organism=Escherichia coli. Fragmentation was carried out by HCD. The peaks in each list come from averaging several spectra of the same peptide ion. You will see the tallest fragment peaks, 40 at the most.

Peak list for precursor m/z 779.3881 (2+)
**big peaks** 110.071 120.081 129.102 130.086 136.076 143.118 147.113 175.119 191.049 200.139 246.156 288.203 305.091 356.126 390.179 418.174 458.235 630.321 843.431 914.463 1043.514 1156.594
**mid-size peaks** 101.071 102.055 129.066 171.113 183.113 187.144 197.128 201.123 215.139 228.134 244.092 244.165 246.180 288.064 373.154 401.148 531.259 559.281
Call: [Carbamyl]-MNIIEANVATPDAR
Posterior probability: 0.99
Alternative assignments: none
Modifications: carbamylation on the N-terminus; Chemical formula: C64H108N20O23S; Calculated monoisotopic mass: 1556.7617 Da; Share of listed intensity explained: 32%; Protein match: 6,7-dimethyl-8-ribityllumazine synthase (ribE, P61714); Location: 1-14; Species: Escherichia coli; Residues whose order the peaks leave open: M1-I3, N7-V8, P11-D12
Labelled peaks: imm(E) (102.055), y1 (175.119), y2 (246.156), y4 (458.235), y5 (559.281), y6 (630.321), y8 (843.431), y9 (914.463), y10 (1043.514), y11 (1156.594)